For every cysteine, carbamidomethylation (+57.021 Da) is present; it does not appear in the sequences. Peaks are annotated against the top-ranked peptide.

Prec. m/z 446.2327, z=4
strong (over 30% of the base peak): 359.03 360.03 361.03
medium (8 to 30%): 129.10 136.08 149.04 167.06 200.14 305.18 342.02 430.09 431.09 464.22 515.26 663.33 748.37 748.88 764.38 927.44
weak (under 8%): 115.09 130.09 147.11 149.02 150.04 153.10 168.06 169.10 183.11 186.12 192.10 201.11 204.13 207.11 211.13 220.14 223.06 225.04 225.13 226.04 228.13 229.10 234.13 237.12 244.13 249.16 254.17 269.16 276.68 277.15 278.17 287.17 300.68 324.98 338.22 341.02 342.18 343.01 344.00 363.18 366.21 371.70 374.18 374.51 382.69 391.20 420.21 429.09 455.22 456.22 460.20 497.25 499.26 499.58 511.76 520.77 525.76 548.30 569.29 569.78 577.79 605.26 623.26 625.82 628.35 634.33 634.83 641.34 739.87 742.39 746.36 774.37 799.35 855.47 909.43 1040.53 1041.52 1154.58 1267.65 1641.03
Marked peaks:
147.11: y(1) +K
204.13: y(2) +G
305.18: y(3) +T
420.21: y(4) +D
548.30: y(5) +K
663.33: y(6) +D
764.38: y(7) +T
382.69: y(7)++
927.44: y(8) +Y
464.22: y(8)++
1040.53: y(9) +L
520.77: y(9)++
1154.58: y(10) +N
577.79: y(10)++
1267.65: y(11) +I
634.33: y(11)++
748.37: y(13)++ +PM
499.26: y(13)+++
287.17: b(3) +TGK
515.26: b(5) +PM
628.35: b(6) +I
742.39: b(7) +N
371.70: b(7)++
855.47: b(8) +L
129.10: y(1)-H2O
130.09: y(1)-NH3
186.12: y(2)-H2O
746.36: y(7)-H2O
374.18: y(7)-NH3++
909.43: y(8)-H2O
455.22: y(8)-H2O++
511.76: y(9)-H2O++
625.82: y(11)-NH3++
739.87: y(13)-NH3++
269.16: b(3)-H2O
366.21: b(4)-H2O
497.25: b(5)-H2O
363.18: b(7)-NH3++
342.18: internal-PMI
391.20: internal-NLY
456.22: internal-PMIN
460.20: internal-TDKD
136.08: Y immonium
634.83: y(11)++ M+1
748.88: y(13)++ M+1
Best match: TGKPMINLYTDKDTGK (0.99)
Monoisotopic mass: 1780.9029 Da
Precursor error: -0.7 ppm
From protein: TATA-binding protein-associated factor 2N (TAF15, Q92804)
Position in protein: 266-281
Organism: Homo sapiens

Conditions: Source organism: Homo sapiens. Proteins were cut into peptides with trypsin. Ions fragmented via HCD.